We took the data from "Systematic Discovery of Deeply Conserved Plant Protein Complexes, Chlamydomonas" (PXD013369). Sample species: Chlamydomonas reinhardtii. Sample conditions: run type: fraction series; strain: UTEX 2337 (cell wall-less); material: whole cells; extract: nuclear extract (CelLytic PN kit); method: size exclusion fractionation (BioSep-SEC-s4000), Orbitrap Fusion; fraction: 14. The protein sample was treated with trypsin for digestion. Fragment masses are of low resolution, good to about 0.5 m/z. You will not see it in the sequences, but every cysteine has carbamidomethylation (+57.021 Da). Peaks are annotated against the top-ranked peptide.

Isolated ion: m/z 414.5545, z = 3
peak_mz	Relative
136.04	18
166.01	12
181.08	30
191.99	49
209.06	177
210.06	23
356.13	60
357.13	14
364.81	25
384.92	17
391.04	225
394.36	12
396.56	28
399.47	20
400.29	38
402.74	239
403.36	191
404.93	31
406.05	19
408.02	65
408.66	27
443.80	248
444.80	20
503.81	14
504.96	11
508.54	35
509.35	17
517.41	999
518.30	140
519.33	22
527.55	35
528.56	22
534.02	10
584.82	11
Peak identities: {"364.81": "y6(2+)", "400.29": "y7(2+)", "443.80": "y8(2+)", "517.41": "y9(2+)", "391.04": "y10(3+)", "209.06": "b2", "356.13": "b3", "181.08": "a2", "408.66": "prec-H2O(3+)", "357.13": "b3 isotope"}
Suggested sequence: AHFSAPSNVRR 99%
Modifications: none
Elemental formula: C53H84N20O15
Theoretical neutral mass: 1240.6425 Da
Share of listed intensity explained: 63%
Bonds covered: 5 of 10
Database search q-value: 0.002
Observed mass: 1240.642 Da